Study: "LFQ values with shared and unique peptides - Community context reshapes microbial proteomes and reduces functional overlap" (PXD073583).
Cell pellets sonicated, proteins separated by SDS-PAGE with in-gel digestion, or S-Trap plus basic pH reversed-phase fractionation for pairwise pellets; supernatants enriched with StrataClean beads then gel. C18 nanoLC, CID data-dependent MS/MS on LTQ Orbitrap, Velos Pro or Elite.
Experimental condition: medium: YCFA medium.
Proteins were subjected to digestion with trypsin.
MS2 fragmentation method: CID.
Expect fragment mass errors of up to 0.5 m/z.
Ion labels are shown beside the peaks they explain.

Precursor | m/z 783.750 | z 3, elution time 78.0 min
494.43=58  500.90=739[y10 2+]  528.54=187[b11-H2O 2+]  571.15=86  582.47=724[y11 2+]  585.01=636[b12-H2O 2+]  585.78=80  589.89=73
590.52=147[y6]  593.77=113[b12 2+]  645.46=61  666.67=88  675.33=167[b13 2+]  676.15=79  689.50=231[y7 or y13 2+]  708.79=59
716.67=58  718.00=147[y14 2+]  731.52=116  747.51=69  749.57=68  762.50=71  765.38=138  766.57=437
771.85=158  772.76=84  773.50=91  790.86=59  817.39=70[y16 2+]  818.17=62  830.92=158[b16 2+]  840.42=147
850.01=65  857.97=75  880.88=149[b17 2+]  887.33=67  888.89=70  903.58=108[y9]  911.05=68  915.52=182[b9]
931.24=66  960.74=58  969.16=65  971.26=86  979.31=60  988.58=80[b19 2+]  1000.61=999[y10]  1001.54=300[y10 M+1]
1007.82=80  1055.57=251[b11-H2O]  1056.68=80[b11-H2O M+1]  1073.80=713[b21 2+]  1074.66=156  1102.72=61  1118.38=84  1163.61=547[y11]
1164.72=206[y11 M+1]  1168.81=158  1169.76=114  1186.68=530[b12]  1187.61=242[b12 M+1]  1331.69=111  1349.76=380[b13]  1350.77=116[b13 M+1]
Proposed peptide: IGAVDFLAQGTIYPDVVESGIGK, 0.90
Modifications: none | Molecular formula: C107H169N25O34 | Theoretical neutral mass: 2348.2264 Da | Intensity explained: 70% | Cleavages seen: 9 of 22 | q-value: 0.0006 | From protein: GMP synthase [glutamine-hydrolyzing] (guaA, A0A1M6A0E2) | Residues: 321-343 | Organism: Butyrivibrio fibrisolvens | Neutral mass: 2348.228 Da